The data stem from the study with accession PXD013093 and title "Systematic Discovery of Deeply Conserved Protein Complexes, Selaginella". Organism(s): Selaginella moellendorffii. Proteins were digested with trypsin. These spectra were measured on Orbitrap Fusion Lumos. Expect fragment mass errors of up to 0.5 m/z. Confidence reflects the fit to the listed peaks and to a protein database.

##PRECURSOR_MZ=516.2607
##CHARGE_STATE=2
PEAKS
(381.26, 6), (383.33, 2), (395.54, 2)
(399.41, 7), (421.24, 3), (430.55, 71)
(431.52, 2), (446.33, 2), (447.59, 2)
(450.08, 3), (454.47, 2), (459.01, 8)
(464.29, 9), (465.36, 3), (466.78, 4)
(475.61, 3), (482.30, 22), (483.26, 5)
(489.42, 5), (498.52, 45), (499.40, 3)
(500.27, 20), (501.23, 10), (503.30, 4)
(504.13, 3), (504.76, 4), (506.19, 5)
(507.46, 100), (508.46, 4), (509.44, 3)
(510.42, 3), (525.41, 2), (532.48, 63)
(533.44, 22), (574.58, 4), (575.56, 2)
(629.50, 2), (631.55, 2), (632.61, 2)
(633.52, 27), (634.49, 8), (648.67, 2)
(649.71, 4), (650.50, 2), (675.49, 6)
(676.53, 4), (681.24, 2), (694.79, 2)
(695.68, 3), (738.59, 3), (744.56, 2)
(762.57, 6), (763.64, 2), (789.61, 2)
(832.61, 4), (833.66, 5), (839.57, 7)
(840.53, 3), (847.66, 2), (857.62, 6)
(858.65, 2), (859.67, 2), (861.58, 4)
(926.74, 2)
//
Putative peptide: DGPETPFIR, 99%
Molecular formula: C46H70N12O15
Calculated mass: 1030.5084 Da
Precursor error: -1.5 ppm
Cleavages seen: 5 of 8
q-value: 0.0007
Order not shown by the fragments: D1-G2, P6-I8
Interpreted peaks:
b4-18: 381.26
y7^2+: 430.55
b5-18: 482.30
b5-18 M+1: 483.26
b5: 500.27
precursor-18^2+: 507.46
y4: 532.48
y4 M+1: 533.44
y5: 633.52
y5 M+1: 634.49
y6: 762.57
y6 M+1: 763.64
b8-18: 839.57
b8-18 M+1: 840.53
b8: 857.62
b8 M+1: 858.65